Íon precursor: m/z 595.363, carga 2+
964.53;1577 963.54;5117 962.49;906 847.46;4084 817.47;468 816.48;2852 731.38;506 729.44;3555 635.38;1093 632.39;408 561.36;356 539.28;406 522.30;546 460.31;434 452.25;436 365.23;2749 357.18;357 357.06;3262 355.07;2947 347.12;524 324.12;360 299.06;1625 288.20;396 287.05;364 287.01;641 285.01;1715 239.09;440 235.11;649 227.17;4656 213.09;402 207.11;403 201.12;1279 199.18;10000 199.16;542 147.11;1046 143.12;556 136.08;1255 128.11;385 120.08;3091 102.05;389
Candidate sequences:
* LLFSPATSLLK	99%
Modified residues: none
Chemical formula: C57H96N12O15
Backbone bonds with an ion: 7 of 10
Organism: Dictyostelium discoideum
Measured neutral mass: 1188.711 Da
Residues whose order the peaks leave open: S8-L10
Identified fragments: 120.08 is Imm-F | 147.11 is y1+ | 199.18 is a2+ | 201.12 is SL internal | 207.11 is FS-CO internal | 227.17 is b2+ | 235.11 is FS internal | 357.18 is SPAT internal | 365.23 is y7++ | 460.31 is y4+ | 561.36 is y5+ | 632.39 is y6+ | 729.44 is y7+ | 816.48 is y8+ | 963.54 is y9+

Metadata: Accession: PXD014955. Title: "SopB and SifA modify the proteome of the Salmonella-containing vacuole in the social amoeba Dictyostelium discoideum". The study's record names Dictyostelium discoideum and Salmonella enterica subsp. enterica serovar Typhimurium str. 14028S. Recorded for this sample: fraction: gel slice 4. Peptides were generated by digestion with trypsin. Instrument used: Q Exactive. Fragmentation used: HCD.